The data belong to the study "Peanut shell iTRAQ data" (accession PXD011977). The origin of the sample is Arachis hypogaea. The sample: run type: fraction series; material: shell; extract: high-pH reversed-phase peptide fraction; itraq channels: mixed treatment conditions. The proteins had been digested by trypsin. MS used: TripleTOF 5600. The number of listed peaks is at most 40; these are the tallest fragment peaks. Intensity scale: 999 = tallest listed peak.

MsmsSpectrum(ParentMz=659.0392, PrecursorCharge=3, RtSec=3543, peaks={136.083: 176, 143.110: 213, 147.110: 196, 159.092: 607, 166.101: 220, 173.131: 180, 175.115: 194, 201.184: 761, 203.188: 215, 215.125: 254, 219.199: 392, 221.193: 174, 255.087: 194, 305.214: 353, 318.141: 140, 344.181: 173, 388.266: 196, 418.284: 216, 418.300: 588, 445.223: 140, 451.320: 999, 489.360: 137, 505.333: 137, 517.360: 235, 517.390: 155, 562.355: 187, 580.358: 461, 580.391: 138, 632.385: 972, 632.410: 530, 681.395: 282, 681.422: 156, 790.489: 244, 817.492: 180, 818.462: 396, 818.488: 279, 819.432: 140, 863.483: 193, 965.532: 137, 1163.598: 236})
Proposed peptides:
  (itraq8)-LVDWFESLTEK(itraq8) (confidence 99%)
Calculated monoisotopic mass: 1974.0924 Da
Mass error: +1.7 ppm
Matched intensity: 46%
Cleavages seen: 8 of 10
Measured neutral mass: 1974.096 Da
Residues whose order the peaks leave open: E6-L8
Matched peaks: 159.092 (immonium W) | 344.181 (internal-LTE) | 418.300 (b1) | 451.320 (y1) | 489.360 (a2) | 517.360 (b2) | 562.355 (y2-H2O) | 580.358 (y2) | 632.385 (b3) | 681.395 (y3) | 818.462 (b4) | 965.532 (b5) | 1163.598 (b7-H2O)